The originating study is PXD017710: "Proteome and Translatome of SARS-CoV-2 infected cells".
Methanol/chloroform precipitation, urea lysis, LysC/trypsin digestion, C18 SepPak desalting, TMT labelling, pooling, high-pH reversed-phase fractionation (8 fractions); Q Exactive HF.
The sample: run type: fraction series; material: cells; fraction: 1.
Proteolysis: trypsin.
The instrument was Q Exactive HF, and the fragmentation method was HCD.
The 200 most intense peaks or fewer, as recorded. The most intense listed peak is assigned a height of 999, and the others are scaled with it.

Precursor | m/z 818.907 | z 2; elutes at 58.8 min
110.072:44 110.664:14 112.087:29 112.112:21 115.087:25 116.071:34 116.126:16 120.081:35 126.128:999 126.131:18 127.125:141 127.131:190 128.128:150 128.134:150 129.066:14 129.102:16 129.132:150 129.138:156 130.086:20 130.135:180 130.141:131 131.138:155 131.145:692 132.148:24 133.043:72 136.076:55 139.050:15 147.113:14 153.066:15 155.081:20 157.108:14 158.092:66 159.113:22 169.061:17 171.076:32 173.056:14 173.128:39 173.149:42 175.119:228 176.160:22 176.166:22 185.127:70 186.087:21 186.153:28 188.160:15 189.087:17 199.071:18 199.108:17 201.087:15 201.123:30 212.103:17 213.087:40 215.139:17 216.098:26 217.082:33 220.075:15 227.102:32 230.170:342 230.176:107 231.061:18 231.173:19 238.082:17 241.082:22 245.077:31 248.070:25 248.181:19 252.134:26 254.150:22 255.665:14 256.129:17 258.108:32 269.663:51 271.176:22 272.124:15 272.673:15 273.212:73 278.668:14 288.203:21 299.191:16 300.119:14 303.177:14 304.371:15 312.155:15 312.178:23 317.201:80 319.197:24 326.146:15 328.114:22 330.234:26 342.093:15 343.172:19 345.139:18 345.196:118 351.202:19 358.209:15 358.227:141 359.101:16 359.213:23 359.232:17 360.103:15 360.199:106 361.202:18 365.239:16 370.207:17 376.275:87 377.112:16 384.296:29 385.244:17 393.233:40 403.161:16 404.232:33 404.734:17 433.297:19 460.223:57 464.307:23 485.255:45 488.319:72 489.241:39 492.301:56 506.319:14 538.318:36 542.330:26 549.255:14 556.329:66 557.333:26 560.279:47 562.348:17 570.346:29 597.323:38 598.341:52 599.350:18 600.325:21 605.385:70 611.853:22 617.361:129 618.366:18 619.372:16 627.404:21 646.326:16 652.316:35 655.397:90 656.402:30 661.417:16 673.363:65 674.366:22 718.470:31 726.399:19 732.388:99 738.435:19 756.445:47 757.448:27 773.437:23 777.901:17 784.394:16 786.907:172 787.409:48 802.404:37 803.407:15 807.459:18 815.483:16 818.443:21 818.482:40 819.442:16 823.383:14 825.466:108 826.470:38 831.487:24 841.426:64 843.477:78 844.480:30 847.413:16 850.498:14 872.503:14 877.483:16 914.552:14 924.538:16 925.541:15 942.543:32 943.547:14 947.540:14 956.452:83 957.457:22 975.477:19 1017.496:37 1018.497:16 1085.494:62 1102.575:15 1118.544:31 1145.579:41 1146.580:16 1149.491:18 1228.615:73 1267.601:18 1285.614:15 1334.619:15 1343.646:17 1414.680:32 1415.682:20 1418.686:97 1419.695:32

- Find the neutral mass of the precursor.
  1635.799 Da, where the mass equals 2 times (m/z − 1.00728).

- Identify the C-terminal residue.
  The residue is arginine (R).

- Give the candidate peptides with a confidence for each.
  [TMT6plex]-DM[Oxidation]GIQDDELSLR (prob. 99%)

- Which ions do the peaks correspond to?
  126.128 -> tag reporter, 131.145 -> tag reporter, 230.170 -> intact tag, 175.119 -> y1, 127.131 -> tag reporter, 130.135 -> tag reporter, 786.907 -> prec-CH4SO 2+, 129.138 -> tag reporter, 131.138 -> tag reporter, 128.134 -> tag reporter, 128.128 -> tag reporter, 129.132 -> tag reporter, 127.125 -> tag reporter, 130.141 -> tag reporter, 617.361 -> y5, 345.196 -> b1, 732.388 -> y6, 956.452 -> b7-CH4SO, 317.201 -> a1, 1228.615 -> y11-CH4SO, 488.319 -> y4, 158.092 -> y1-NH3, 841.426 -> b6-CH4SO, 1085.494 -> b8-CH4SO, 598.341 -> b4-CH4SO, 787.409 -> prec-CH4SO 2+ iso1, 485.255 -> b3-CH4SO, 1145.579 -> y10, 112.087 -> imm(R-NH3), 132.148 -> tag reporter iso1, 957.457 -> b7-CH4SO iso1, 271.176 -> y2-NH3, 288.203 -> y2, 975.477 -> y8, 726.399 -> b5-CH4SO, 231.173 -> intact tag iso1, 1149.491 -> b8, 126.131 -> tag reporter, 599.350 -> b4-CH4SO iso1, 618.366 -> y5 iso1, 847.413 -> y7, 1146.580 -> y10 iso1, 358.209 -> y3-NH3, 1285.614 -> b10-CH4SO, 549.255 -> b3, 157.108 -> y1-H2O

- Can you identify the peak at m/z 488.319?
  m/z 488.319: y4, the last 4 residues (LSLR), charge 1+.

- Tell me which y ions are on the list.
  y1, y2, y4, y5, y6, y7, y8 and y10.

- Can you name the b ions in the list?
  b1, b3 and b8.